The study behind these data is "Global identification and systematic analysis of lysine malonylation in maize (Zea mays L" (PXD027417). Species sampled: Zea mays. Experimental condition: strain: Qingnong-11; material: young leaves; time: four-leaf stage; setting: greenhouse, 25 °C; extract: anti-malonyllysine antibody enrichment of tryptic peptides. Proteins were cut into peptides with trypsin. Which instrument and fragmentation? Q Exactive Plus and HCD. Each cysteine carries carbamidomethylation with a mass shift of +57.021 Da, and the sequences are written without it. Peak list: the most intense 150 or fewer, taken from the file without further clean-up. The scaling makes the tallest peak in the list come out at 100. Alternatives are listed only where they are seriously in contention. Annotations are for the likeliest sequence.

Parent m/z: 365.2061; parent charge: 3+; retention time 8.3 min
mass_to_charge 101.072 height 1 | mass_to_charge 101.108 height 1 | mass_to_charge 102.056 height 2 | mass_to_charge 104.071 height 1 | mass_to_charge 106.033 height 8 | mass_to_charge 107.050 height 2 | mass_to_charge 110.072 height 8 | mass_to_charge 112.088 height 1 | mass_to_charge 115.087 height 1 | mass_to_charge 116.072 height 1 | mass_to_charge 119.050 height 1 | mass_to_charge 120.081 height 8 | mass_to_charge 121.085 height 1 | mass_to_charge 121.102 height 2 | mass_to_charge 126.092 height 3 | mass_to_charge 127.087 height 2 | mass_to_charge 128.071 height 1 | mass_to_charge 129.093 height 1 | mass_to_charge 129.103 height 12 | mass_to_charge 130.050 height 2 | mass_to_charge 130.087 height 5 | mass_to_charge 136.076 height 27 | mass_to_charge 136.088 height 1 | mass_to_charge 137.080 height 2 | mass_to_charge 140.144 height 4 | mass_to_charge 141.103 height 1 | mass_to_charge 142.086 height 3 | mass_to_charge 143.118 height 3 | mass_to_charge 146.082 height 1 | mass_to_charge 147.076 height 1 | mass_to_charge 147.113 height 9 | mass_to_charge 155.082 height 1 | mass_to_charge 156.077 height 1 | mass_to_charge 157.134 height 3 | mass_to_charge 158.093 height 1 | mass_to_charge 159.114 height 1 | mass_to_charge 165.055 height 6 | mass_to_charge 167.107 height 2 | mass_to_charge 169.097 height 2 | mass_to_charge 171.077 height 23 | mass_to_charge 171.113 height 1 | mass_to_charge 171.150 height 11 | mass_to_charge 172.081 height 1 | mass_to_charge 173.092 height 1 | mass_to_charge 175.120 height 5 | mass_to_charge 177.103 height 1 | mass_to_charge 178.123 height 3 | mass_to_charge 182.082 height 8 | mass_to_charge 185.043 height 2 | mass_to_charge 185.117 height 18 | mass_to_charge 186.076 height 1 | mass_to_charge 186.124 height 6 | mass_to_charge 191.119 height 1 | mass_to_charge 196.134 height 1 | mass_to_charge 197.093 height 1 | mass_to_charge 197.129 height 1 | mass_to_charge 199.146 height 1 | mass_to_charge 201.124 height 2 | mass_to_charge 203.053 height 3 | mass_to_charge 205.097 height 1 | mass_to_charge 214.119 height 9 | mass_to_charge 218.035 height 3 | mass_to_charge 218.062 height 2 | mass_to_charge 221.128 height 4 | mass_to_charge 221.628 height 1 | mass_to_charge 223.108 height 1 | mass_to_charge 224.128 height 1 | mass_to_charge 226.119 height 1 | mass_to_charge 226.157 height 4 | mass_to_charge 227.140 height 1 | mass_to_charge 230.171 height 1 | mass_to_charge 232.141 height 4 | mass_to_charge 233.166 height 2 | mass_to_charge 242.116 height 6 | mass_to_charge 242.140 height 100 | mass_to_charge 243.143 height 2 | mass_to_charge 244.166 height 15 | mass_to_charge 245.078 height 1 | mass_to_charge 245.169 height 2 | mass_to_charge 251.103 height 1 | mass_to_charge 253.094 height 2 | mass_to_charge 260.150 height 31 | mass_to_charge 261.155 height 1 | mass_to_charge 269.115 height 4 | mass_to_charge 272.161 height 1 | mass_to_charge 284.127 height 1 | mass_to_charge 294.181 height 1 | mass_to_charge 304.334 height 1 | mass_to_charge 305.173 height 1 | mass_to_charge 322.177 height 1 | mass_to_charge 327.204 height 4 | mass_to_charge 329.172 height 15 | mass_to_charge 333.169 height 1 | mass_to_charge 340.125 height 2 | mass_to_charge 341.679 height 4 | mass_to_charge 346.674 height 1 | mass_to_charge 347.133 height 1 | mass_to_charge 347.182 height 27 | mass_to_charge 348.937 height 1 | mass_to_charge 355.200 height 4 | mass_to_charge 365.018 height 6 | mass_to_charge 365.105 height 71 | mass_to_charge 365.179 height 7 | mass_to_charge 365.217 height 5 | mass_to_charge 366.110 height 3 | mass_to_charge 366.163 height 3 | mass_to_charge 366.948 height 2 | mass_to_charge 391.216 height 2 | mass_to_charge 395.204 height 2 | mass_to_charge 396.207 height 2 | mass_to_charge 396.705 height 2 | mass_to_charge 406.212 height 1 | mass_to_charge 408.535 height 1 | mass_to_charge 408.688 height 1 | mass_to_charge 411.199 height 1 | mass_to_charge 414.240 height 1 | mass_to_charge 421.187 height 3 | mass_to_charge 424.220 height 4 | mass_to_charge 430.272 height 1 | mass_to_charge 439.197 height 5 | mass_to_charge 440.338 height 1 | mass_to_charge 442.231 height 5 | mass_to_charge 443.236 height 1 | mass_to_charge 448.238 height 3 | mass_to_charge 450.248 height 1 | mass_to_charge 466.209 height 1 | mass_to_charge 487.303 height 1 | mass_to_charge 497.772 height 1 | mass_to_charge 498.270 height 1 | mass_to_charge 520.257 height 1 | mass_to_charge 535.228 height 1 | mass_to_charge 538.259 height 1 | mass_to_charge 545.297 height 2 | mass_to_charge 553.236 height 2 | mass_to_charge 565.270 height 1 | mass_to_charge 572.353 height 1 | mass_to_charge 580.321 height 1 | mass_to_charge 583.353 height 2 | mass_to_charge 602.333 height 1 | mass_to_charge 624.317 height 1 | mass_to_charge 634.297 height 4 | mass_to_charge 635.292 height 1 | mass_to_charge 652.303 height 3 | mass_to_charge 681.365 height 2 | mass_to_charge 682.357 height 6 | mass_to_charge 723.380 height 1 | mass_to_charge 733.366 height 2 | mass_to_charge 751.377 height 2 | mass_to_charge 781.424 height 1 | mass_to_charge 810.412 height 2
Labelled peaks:
  147.113 y1
  244.166 y2
  430.272 y4
  545.297 y5
  682.357 y6
  341.679 y6++
  781.424 y7
  391.216 y7++
  448.238 y8++
  497.772 y9++
  199.146 b2
  751.377 b7
  129.103 y1-H2O
  130.087 y1-NH3
  226.157 y2-H2O
  227.140 y2-NH3
  333.169 y6-NH3++
  733.366 b7-H2O
  171.150 a2
  723.380 a7
  101.108 imm. K
  110.072 imm. H
  245.169 y2 isotope
  498.270 y9++ isotope
Top candidate: VVNVHDSVPK (90%)
Modified residues: none
Monoisotopic mass: 1092.5928 Da
Explained intensity: 14%
Bond coverage: 9 of 9
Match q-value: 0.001
Order not fixed by the main ion series: none